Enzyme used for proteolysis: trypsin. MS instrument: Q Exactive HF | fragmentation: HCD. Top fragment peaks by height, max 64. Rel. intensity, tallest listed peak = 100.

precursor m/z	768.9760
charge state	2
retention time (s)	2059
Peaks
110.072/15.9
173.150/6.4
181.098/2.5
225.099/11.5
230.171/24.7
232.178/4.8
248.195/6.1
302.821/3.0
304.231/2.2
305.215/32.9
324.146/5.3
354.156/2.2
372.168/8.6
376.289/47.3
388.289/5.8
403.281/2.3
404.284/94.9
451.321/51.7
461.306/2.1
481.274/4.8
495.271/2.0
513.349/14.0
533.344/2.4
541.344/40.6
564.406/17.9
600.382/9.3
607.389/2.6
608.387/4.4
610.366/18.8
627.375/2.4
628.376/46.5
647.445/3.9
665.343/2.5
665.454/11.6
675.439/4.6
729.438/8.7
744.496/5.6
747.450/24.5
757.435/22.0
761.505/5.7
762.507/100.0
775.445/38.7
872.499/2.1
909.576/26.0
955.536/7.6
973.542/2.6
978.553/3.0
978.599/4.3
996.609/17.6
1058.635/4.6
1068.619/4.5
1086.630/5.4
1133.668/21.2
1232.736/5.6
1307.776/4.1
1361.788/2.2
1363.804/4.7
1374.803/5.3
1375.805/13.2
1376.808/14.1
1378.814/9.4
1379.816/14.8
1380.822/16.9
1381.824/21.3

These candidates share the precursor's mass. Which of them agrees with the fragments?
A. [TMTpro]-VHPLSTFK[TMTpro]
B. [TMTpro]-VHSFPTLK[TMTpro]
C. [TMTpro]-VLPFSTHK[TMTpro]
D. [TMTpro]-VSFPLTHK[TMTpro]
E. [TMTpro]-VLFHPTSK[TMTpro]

Option B, [TMTpro]-VHSFPTLK[TMTpro]. A count of matched b and y ions gives 6 for A, 14 for B, 4 for C, 4 for D and 4 for E.

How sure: near certain
Interpreted peaks:
mz,ion
110.072,imm. H
225.099,int. HS
305.215,whole tag
354.156,int. HSF-H2O
372.168,int. HSF
376.289,a1
404.284,b1
451.321,y1
513.349,a2
541.344,b2
564.406,y2
600.382,a3
610.366,b3-H2O
628.376,b3
647.445,y3-H2O
665.454,y3
744.496,y4-H2O
747.450,a4
757.435,b4-H2O
762.507,y4
775.445,b4
872.499,b5
909.576,y5
955.536,b6-H2O
973.542,b6
978.599,y6-H2O
996.609,y6
1058.635,a7
1068.619,b7-H2O
1086.630,b7
1133.668,y7